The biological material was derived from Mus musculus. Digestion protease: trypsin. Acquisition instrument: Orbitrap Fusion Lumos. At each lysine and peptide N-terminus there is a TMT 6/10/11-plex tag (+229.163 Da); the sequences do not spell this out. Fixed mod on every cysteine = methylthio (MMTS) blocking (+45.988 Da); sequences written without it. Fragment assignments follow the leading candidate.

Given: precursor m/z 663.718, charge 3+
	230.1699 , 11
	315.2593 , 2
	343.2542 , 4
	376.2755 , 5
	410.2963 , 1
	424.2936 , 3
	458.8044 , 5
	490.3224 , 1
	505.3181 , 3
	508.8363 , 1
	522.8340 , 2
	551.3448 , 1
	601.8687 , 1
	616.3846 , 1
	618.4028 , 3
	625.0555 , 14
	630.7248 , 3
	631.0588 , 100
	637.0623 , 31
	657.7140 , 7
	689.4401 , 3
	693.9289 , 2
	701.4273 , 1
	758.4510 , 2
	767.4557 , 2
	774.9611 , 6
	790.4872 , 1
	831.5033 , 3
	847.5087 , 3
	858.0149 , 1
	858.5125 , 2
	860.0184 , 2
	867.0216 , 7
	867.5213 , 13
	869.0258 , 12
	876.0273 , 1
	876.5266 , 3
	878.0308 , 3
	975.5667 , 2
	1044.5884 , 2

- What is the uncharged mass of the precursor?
  1988.132 Da, calculated as (m/z − 1.00728) × 3.

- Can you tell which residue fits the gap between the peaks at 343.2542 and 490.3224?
  The separation is 147.0682, consistent with phenylalanine (F) at residue mass 147.0684.

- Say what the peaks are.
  {"y1": 376.2755, "y2": 505.3181, "y3": 618.4028, "y4": 689.4401, "y5": 790.4872, "y6": 847.5087, "y7": 975.5667, "b1": 343.2542, "b2": 490.3224, "b3^2+": 424.2936, "y8-98": 1044.5884, "y9-98^2+": 701.4273, "y10-98^2+": 774.9611, "b4-98^2+": 458.8044, "b5-98^2+": 522.8340, "b6-98^2+": 551.3448, "b7-98^2+": 601.8687, "b9-98^2+": 693.9289, "b10-98^2+": 758.4510, "a1": 315.2593, "p-98^3+": 631.0588, "p-18^3+": 657.7140, "intact tag": 230.1699}

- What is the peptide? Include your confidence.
  IFKS[Phospho]QGTALEK
Probability: 99%

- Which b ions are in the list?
  b1, b2 and b3.

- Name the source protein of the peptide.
  Malate dehydrogenase, cytoplasmic (Mdh1, P14152), residues 108 to 118.